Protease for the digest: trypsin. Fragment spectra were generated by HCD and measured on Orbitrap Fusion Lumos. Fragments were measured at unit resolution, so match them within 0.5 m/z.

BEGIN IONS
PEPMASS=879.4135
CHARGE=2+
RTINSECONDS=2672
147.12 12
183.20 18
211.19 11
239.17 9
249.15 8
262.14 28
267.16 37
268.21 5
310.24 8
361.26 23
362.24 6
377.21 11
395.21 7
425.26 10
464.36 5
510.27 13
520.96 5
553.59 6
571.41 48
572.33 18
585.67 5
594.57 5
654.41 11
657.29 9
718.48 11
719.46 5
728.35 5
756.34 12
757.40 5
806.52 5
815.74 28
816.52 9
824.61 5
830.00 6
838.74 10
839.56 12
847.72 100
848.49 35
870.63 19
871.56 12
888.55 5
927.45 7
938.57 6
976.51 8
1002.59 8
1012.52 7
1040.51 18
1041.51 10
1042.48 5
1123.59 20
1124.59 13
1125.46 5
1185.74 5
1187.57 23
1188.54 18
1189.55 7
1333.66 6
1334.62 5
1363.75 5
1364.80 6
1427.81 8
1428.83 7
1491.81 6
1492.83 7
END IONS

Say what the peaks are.
147.12 y1 +K, 262.14 y2 +D, 361.26 y3 +V, 571.41 y5 +PI, 718.48 y6 +M[Oxidation], 888.55 y8 +GI, 1002.59 y9 +N, 1363.75 y12 +DM[Oxidation]V, 1491.81 y13 +Q, 267.16 b2 +HE, 395.21 b3 +Q, 510.27 b4 +D, 657.29 b5 +M[Oxidation], 756.34 b6 +V, 927.45 b8 +NG, 464.36 b8²⁺, 1040.51 b9 +I, 1187.57 b10 +M[Oxidation], 806.52 b14²⁺, 249.15 b2-H2O, 377.21 b3-H2O, 239.17 a2, 728.35 a6, 1012.52 a9, 870.63 p-H2O²⁺, 362.24 y3 isotope, 572.33 y5 isotope, 719.46 y6 isotope, 757.40 b6 isotope, 1041.51 b9 isotope, 1188.54 b10 isotope

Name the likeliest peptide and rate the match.
HEQDM[Oxidation]VNGIM[Oxidation]PIVDK
Estimated probability: 99%

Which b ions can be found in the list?
b2, b3, b4, b5, b6, b8, b9, b10 and b14.

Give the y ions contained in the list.
y1, y2, y3, y5, y6, y8, y9, y12 and y13.

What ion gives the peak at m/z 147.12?
Assignment for m/z 147.12: y1, i.e. the last residue (K), charge 1+.

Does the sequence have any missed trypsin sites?
None were missed.